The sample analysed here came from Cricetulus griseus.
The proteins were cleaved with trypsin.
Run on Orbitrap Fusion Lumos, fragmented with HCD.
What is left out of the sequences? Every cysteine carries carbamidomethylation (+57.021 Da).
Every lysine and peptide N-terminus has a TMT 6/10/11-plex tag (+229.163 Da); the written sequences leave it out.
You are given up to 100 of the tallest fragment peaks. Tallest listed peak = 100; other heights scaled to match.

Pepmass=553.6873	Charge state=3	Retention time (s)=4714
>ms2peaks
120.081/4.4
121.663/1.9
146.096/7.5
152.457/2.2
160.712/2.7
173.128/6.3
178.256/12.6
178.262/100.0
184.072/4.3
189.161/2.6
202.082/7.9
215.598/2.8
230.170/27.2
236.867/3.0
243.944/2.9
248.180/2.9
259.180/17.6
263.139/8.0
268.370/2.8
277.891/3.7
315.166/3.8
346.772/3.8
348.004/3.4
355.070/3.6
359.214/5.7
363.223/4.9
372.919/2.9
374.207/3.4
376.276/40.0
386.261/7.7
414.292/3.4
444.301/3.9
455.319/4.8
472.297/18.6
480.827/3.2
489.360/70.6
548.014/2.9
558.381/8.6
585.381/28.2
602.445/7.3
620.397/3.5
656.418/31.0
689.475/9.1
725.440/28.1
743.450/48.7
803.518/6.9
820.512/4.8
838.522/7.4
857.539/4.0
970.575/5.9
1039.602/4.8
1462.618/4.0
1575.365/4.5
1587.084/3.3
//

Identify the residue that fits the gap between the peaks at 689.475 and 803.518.
The distance between the peaks is 114.043, which fits the residue mass of asparagine (N), 114.043.

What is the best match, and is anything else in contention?
1) ELLASINSLLK - confident, 99%

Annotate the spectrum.
184.072 -> NS-H2O internal; 202.082 -> NS internal; 230.170 -> cleaved tag; 315.166 -> SIN internal; 359.214 -> b1; 376.276 -> y1; 444.301 -> a2; 472.297 -> b2; 489.360 -> y2; 548.014 -> precursor-NH3+++; 585.381 -> b3; 602.445 -> y3; 656.418 -> b4; 689.475 -> y4; 725.440 -> b5-H2O; 743.450 -> b5; 803.518 -> y5; 838.522 -> b6-H2O; 970.575 -> b7; 1039.602 -> b8-H2O

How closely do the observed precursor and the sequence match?
The theoretical m/z is 553.6867, which gives an error of +1.0 ppm.